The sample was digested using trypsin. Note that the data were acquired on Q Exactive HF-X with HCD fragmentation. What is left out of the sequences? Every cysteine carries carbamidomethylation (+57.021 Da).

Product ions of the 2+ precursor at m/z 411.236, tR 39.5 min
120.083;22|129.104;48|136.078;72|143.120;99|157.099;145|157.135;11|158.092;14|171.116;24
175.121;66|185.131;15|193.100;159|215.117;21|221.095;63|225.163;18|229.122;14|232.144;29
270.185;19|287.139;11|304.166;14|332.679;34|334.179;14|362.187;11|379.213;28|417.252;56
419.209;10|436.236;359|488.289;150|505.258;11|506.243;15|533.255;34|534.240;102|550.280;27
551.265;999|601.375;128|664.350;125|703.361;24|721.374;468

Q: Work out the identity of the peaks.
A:
175.121 y1 +R
304.166 y2 +E
417.252 y3 +I
488.289 y4 +A
601.375 y5 +L
221.095 b2 +GY
334.179 b3 +L
158.092 y1-NH3
287.139 y2-NH3
193.100 a2
136.078 Y immonium

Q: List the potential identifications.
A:
* GYLAIER (very strong, 99%)
Another precursor seems to contribute: VGINGFGR, charge 2, m/z 410.23; its peaks: b2 157.099, y2 232.144, b3 270.185, y3 379.213, y4 436.236, y5 550.280